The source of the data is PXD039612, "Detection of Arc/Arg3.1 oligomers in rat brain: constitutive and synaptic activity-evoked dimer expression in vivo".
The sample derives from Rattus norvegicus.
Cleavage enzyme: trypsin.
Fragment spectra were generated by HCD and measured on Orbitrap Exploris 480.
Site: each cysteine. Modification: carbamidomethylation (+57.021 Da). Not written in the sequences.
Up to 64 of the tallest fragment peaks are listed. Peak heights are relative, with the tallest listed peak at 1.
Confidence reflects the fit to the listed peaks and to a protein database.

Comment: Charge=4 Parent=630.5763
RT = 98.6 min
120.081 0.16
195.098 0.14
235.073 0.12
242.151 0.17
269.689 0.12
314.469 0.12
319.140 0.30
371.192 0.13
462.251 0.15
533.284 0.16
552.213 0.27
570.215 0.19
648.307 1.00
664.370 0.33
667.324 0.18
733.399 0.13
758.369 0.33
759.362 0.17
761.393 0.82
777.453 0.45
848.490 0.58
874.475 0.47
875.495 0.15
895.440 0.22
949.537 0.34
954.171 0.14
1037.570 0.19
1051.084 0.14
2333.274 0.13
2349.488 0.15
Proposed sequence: HGPAVADLLLQAYQFHAASPLHY (prob. 90%)
Molecular formula: C118H171N31O31
Monoisotopic mass: 2518.2757 Da
Error: +0.1 ppm
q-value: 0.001
Specificity: one end was not made by the enzyme
Identified fragments: 120.081 is Imm-F | 242.151 is LQ internal | 319.140 is y(2) | 462.251 is b(5) | 533.284 is b(6) | 648.307 is b(7) | 667.324 is y(11)++ | 733.399 is a(8) | 761.393 is b(8) | 874.475 is b(9) | 895.440 is y(8)